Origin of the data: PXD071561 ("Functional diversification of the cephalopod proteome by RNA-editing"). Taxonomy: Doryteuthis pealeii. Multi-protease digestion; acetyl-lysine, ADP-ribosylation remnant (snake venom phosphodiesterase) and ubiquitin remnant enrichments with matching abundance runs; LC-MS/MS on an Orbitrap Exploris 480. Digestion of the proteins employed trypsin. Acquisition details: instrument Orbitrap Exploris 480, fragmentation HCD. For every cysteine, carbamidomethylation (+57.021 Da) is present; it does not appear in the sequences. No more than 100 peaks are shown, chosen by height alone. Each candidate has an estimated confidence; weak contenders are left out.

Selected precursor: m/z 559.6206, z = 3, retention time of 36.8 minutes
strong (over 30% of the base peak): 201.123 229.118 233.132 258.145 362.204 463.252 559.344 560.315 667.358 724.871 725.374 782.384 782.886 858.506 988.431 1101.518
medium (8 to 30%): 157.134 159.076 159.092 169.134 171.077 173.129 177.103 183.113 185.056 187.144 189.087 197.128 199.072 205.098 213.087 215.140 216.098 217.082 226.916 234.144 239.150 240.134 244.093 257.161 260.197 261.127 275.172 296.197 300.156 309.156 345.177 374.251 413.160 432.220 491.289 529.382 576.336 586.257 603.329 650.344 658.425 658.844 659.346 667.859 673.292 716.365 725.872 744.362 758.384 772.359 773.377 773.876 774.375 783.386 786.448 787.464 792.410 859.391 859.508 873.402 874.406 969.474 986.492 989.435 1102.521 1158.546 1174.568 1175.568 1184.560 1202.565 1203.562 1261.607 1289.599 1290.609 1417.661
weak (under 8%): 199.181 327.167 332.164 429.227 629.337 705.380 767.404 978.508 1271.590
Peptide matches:
1. IDDQARSVSELTSQK | almost certain, 99%
Modifications: none | Chemical formula: C68H117N21O28 | Theoretical neutral mass: 1675.8377 Da | Precursor error: +1.4 ppm | Order taken from the database: A5-R6, S7-V8, Q14-K15
Fragment annotation: 275.172: y(2), 362.204: y(3), 463.252: y(4), 576.336: y(5), 705.380: y(6), 792.410: y(7), 978.508: y(9), 603.329: y(11)^2, 667.358: y(12)^2, 724.871: y(13)^2, 782.384: y(14)^2, 229.118: b(2), 1101.518: b(10), 257.161: y(2)-H2O, 258.145: y(2)-NH3, 345.177: y(3)-NH3, 658.844: y(12)-NH3^2, 716.365: y(13)-NH3^2, 773.377: y(14)-H2O^2, 773.876: y(14)-NH3^2, 201.123: a(2), 659.346: y(12)-NH3^2 M+1, 667.859: y(12)^2 M+1, 725.374: y(13)^2 M+1, 725.872: y(13)^2 M+2, 774.375: y(14)-NH3^2 M+1, 782.886: y(14)^2 M+1, 783.386: y(14)^2 M+2, 1102.521: b(10) M+1